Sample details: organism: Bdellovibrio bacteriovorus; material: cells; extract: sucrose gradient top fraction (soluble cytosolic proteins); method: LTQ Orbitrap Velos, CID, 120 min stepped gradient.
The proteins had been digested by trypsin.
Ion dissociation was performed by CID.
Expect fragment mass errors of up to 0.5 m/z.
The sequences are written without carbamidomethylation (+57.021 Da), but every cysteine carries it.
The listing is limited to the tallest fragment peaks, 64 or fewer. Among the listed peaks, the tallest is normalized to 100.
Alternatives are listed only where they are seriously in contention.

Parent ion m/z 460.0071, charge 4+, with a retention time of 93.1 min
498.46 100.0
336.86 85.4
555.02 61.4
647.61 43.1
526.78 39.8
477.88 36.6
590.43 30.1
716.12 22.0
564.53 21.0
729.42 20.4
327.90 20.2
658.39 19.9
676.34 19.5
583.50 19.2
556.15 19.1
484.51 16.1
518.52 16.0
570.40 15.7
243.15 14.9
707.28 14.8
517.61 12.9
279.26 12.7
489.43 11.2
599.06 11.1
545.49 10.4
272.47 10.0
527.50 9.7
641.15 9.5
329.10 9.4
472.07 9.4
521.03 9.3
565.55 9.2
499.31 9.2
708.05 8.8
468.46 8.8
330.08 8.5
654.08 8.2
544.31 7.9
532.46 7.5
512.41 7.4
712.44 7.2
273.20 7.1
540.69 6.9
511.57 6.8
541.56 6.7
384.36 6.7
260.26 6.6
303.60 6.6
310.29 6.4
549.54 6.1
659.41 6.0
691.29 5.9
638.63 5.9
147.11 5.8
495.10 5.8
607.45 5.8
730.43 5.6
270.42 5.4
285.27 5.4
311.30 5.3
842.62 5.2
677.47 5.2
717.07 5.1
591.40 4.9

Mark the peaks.
  147.11 y1
  243.15 y2-NH3
  260.26 y2
  279.26 b4++
  336.86 b5++
  477.88 b12+++
  489.43 b8-H2O++
  498.46 b8++
  526.78 y9++ or b13+++
  544.31 y4
  555.02 b9++
  583.50 y10++
  590.43 b10++
  641.15 y11++
  647.61 b11++
  658.39 y5
  659.41 y5 isotope
  712.44 y6-NH3
  716.12 b12++
  729.42 y6
  730.43 y6 isotope
  842.62 y7

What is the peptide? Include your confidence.
1. ERRDDIPLLANHFLK [98%]